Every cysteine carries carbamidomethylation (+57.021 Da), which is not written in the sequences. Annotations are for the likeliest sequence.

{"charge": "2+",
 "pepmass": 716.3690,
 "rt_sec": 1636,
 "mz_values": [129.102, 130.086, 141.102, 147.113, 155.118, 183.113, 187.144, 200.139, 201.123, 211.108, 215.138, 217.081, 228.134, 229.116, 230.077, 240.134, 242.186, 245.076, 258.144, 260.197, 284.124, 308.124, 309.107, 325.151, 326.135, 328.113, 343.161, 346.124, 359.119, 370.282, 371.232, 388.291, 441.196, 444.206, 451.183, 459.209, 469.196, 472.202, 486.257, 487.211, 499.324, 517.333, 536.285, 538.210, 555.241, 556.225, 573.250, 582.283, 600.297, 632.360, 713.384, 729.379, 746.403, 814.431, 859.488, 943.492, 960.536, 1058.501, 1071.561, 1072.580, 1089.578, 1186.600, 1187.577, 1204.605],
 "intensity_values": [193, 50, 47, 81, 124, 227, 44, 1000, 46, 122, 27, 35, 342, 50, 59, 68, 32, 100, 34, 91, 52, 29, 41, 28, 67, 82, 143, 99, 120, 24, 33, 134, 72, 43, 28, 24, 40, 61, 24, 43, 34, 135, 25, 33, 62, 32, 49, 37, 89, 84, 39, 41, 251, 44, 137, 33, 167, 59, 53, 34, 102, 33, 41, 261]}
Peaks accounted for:
- y(1)-H2O, 129.102
- y(1)-NH3, 130.086
- y(1), 147.113
- internal TI-CO, 187.144
- a(2), 200.139
- internal LD-CO, 201.123
- b(2)-NH3, 211.108
- internal TI, 215.138
- internal DE-CO, 217.081
- b(2), 228.134
- internal LD, 229.116
- internal ND, 230.077
- internal EK-H2O, 240.134
- y(2)-H2O, 242.186
- internal DE, 245.076
- internal EK, 258.144
- y(2), 260.197
- b(3)-H2O, 325.151
- b(3)-NH3, 326.135
- internal DET-H2O, 328.113
- b(3), 343.161
- internal DET, 346.124
- internal NDE, 359.119
- y(3)-H2O, 370.282
- internal EKL, 371.232
- y(3), 388.291
- a(4), 444.206
- internal LDET, 459.209
- b(4), 472.202
- internal DEKL, 486.257
- internal NDEK, 487.211
- y(4)-H2O, 499.324
- y(4), 517.333
- y(9)-H2O^2, 536.285
- b(5)-H2O, 555.241
- b(5)-NH3, 556.225
- b(5), 573.250
- y(5), 632.360
- y(6)-NH3, 729.379
- y(6), 746.403
- y(7), 859.488
- y(8), 960.536
- y(9)-H2O, 1071.561
- y(9), 1089.578
- y(10)-H2O, 1186.600
- y(10)-NH3, 1187.577
- y(10), 1204.605
Candidate: NLDETINDEKLK [secure, 99%]
Mods: none | Elemental formula: C60H102N16O24 | Theoretical neutral mass: 1430.7253 Da | Mass error: -1.3 ppm | Intensity explained: 82%

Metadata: Conditions of this sample: run type: standard. Fragmented by HCD. No biological sample was used; the peptides were synthesised.